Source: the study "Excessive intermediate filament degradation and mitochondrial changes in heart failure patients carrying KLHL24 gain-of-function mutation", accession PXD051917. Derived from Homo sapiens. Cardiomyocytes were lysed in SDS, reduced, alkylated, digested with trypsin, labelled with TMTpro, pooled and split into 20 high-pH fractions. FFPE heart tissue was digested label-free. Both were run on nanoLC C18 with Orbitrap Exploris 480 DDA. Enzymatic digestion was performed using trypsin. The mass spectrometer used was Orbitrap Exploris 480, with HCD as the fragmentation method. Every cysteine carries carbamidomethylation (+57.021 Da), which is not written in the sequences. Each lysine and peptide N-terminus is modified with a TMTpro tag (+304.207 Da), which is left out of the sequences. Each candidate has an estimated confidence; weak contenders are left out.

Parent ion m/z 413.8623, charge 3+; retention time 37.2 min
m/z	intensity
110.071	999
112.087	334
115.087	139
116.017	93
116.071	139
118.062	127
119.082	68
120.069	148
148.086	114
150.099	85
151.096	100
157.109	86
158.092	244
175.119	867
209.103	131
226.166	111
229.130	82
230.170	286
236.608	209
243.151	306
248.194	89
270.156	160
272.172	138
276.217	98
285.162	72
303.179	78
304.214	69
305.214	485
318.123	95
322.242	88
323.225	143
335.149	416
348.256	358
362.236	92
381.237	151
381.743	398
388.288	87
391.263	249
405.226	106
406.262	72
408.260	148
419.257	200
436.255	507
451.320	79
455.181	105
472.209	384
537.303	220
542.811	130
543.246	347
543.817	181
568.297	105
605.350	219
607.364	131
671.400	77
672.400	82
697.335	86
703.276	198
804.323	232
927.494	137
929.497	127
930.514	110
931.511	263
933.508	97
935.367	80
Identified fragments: 175.119 [y1 +R], 335.149 [y2 +C], 472.209 [y3 +H], 236.608 [y3^2], 543.246 [y4 +A], 703.276 [y5 +C], 804.323 [y6 +T], 436.255 [b1 +M], 537.303 [b2 +T], 697.335 [b3 +C], 157.109 [y1-18], 158.092 [y1-17], 318.123 [y2-17], 455.181 [y3-17], 408.260 [a1], 209.103 [internal-AH], 110.071 [immonium H], 112.087 [immonium R-17], 305.214 [cleaved tag]
Match: MTCAHCR
Confidence in the match: near certain
Mods: only the fixed ones | Elemental formula: C42[13C]7H83N15[15N]2O14S3 | Precursor mass error: +0.6 ppm | Matched intensity: 49% | Bonds covered: 6 of 6 | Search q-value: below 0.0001 | From protein: Zinc finger MYM-type protein 3 (ZMYM3, Q14202) | Position in protein: 309-315 | Taxon: Homo sapiens